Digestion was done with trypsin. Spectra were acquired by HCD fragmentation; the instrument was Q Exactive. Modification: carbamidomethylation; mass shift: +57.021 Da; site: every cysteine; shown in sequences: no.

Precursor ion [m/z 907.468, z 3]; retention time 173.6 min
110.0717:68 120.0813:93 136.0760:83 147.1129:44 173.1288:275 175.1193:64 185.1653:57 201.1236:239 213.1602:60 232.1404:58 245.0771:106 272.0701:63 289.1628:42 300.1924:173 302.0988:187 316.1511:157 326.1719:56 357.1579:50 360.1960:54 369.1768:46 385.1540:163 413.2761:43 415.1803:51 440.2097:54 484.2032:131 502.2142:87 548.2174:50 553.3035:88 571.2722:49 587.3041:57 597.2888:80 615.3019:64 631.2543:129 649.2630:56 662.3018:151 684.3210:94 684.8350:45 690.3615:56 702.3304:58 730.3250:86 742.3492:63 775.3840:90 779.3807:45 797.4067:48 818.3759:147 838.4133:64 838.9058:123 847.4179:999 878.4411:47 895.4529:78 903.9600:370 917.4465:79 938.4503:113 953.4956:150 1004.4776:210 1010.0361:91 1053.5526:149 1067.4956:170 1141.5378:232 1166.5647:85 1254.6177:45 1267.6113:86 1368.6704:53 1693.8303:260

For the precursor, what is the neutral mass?
2719.382 Da, i.e. (m/z − 1.00728) × 3.

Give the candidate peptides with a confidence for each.
SLDEGLSLVIPLDNIHSVSQQNEGR
Assignment confidence: 99%

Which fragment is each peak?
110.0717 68 imm H
120.0813 93 n/a
136.0760 83 n/a
147.1129 44 n/a
173.1288 275 a2
175.1193 64 y1
185.1653 57 int. LV-CO
201.1236 239 b2
213.1602 60 int. LV
232.1404 58 y2
245.0771 106 int. DE
272.0701 63 n/a
289.1628 42 n/a
300.1924 173 int. SLV
302.0988 187 int. DEG
316.1511 157 b3
326.1719 56 int. PLD
357.1579 50 n/a
360.1960 54 n/a
369.1768 46 n/a
385.1540 163 n/a
413.2761 43 int. LSLV
415.1803 51 int. LDEG
440.2097 54 n/a
484.2032 131 b5-H2O
502.2142 87 b5
548.2174 50 n/a
553.3035 88 n/a
571.2722 49 y10^2
587.3041 57 a6
597.2888 80 b6-H2O
615.3019 64 b6
631.2543 129 n/a
649.2630 56 n/a
662.3018 151 n/a
684.3210 94 b7-H2O
684.8350 45 y12^2
690.3615 56 int. PLDNIH
702.3304 58 b7
730.3250 86 n/a
742.3492 63 y13^2
775.3840 90 n/a
779.3807 45 n/a
797.4067 48 b8-H2O
818.3759 147 y7
838.4133 64 y15-H2O^2
838.9058 123 y15-NH3^2
847.4179 999 y15^2
878.4411 47 n/a
895.4529 78 y16-NH3^2
903.9600 370 y16^2
917.4465 79 y8
938.4503 113 n/a
953.4956 150 y17^2
1004.4776 210 y9
1010.0361 91 y18^2
1053.5526 149 y19^2
1067.4956 170 n/a
1141.5378 232 y10
1166.5647 85 n/a
1254.6177 45 y11
1267.6113 86 n/a
1368.6704 53 y12
1693.8303 260 y15